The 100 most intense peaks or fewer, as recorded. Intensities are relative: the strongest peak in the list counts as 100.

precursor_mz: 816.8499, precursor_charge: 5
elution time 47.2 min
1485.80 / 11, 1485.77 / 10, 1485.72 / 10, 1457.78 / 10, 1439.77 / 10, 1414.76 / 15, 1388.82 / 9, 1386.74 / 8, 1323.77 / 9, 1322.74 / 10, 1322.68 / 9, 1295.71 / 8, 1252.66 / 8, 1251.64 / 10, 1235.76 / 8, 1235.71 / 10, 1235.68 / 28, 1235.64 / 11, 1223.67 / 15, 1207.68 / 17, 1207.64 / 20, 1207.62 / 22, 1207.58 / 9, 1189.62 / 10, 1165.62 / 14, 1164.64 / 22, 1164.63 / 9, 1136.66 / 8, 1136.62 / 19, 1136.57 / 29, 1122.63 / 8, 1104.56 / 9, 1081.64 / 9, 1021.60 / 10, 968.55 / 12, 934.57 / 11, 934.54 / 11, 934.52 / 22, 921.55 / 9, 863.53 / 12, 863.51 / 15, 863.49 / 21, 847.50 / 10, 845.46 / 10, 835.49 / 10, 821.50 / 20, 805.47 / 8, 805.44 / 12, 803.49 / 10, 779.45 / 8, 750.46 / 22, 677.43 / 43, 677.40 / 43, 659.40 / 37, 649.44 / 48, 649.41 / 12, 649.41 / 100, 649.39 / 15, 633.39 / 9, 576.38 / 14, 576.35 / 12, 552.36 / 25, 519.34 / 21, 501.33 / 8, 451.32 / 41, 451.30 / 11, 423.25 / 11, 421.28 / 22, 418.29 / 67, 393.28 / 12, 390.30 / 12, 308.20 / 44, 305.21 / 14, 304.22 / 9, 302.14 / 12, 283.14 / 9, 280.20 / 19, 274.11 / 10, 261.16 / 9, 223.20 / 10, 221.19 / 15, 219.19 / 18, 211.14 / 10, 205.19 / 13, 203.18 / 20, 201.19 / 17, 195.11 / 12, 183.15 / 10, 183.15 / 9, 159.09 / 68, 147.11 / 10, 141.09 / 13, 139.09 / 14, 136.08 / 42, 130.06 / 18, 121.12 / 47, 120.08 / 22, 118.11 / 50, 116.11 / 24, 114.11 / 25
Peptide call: [iTRAQ8plex]-LTGTWASDAYSPQGLRPVVSTEAPPIIFATPTK[iTRAQ8plex]
Reliability: probable, 90%
Competing matches: nothing close
Modifications: an iTRAQ 8-plex tag on the N-terminus and an iTRAQ 8-plex tag on K33
Monoisotopic mass: 4079.2193 Da
Precursor mass error: -1.5 ppm
Explained intensity: 41%
Bond coverage: 15 of 32
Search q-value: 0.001
Source protein: Cytochrome c oxidase subunit 7A2 like (COX7A2L, A0ABI7Z4C6)
Residues: 12-44
Protein's organism: Felis catus
Residues the ladder does not order: S7-D8, Y10-A23, P24-I26, I27-F28
Peak assignments:
- 451.32: y1
- 552.36: y2
- 649.41: y3
- 750.46: y4
- 821.50: y5
- 1081.64: y7
- 1388.82: y10
- 418.29: b1
- 519.34: b2
- 576.35: b3
- 677.40: b4
- 863.49: b5
- 934.52: b6
- 1136.57: b8
- 1207.62: b9
- 803.49: y5-18
- 501.33: b2-18
- 659.40: b4-18
- 1189.62: b9-18
- 390.30: a1
- 835.49: a5
- 136.08: immonium Y
- 159.09: immonium W
- 305.21: intact tag
- 114.11: tag reporter
- 116.11: tag reporter
- 118.11: tag reporter
- 121.12: tag reporter

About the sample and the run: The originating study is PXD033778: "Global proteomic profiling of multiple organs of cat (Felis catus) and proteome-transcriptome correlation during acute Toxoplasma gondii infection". The sample originates from Felis catus. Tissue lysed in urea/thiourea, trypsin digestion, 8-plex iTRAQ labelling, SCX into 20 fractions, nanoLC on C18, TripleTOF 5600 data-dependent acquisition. Sample conditions: time: 7 days post-infection. Cleavage enzyme: trypsin. The instrument in this experiment was TripleTOF 5600.